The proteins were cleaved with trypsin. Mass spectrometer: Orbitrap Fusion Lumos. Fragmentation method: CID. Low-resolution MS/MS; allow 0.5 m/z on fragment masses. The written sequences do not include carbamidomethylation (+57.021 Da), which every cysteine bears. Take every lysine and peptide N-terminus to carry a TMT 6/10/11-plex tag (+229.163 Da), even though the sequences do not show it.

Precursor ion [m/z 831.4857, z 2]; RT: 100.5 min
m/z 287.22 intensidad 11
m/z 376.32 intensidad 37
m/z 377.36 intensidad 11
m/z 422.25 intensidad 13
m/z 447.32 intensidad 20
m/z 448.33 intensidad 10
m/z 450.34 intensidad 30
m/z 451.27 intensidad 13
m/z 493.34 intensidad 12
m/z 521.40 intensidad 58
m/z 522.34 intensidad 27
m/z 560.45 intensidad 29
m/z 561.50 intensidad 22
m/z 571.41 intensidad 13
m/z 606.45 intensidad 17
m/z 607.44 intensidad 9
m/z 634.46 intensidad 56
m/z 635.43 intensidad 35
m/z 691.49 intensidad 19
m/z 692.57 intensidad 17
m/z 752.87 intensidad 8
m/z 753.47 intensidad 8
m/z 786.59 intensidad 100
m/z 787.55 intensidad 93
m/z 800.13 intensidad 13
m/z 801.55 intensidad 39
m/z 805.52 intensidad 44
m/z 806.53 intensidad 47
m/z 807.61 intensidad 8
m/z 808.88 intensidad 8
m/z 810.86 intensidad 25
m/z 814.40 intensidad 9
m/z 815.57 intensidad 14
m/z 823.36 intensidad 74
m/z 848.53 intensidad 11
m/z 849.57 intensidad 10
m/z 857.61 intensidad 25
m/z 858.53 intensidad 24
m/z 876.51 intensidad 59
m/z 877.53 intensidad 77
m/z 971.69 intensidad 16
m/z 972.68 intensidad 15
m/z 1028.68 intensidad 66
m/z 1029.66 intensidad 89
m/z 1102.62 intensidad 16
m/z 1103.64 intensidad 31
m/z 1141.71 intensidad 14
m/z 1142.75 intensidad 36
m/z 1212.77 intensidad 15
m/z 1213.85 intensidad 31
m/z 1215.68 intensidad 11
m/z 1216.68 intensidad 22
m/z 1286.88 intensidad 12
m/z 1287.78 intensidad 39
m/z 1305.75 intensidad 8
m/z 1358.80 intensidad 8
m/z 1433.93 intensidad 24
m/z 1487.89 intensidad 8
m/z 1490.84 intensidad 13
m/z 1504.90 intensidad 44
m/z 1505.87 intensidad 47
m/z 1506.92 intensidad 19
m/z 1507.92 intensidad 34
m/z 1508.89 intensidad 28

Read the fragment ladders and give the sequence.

The precursor ion at m/z 831.4857 carries charge 2+, so its neutral mass is 1660.957 Da.

y ions read from the C-terminal end; the starting point is water plus a proton (19.018):
y1 376.32: +357.30 = K(+229.16)
y2 447.32: +71.00 = A
y3 560.45: +113.13 = L/I
y5 786.59: +226.14 = possibly E + P, or L/I + L/I
y6 857.61: +71.02 = A
y7 971.69: +114.08 = N
y8 1028.68: +56.99 = G
y9 1141.71: +113.03 = L/I
y10 1212.77: +71.06 = A
Between the last y ion and the whole peptide (MH+): 449.19 = possibly G + Y, after taking off the terminal +229.16

The b series goes from the N-terminus, and its starting value is a proton (1.007):
b1 287.22: +286.21 = G with the terminal +229.16
b2 450.34: +163.12 = Y
b3 521.40: +71.06 = A
b4 634.46: +113.06 = L/I
b5 691.49: +57.03 = G
b6 805.52: +114.03 = N
b7 876.51: +70.99 = A
b9 1102.62: +226.11 = possibly E + P, or L/I + L/I
b10 1215.68: +113.06 = L/I
b11 1286.88: +71.20 = A
Difference between MH+ less water and the last b ion: 357.07 = K(+229.16)

Result: GYALGNA{226.11}LAK, incomplete where a mass is shown. L stands for leucine or isoleucine, which have the same mass.

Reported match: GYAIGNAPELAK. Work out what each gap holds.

PE accounts for the 226.11 gap (calc. 226.095).
Its calculated mass is 1660.955 Da, and the precursor gives 1660.957.

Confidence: confident
Interpreted peaks:
* 786.59 = y5+
* 823.36 = prec-NH3++
* 1028.68 = y8+
* 876.51 = b7+
* 521.40 = b3+
* 634.46 = b4+
* 805.52 = b6+
* 376.32 = y1+
* 450.34 = b2+
* 560.45 = y3+
* 522.34 = b3+ 13C
* 857.61 = y6+
* 447.32 = y2+
* 691.49 = b5+
* 606.45 = a4+
* 971.69 = y7+
* 1102.62 = b9+
* 1212.77 = y10+
* 1141.71 = y9+
* 571.41 = y9++
* 422.25 = a2+
* 451.27 = b2+ 13C
* 493.34 = a3+
* 1286.88 = b11+
* 1215.68 = b10+
* 377.36 = y1+ 13C
* 848.53 = a7+
* 287.22 = b1+
* 1358.80 = y11-NH3+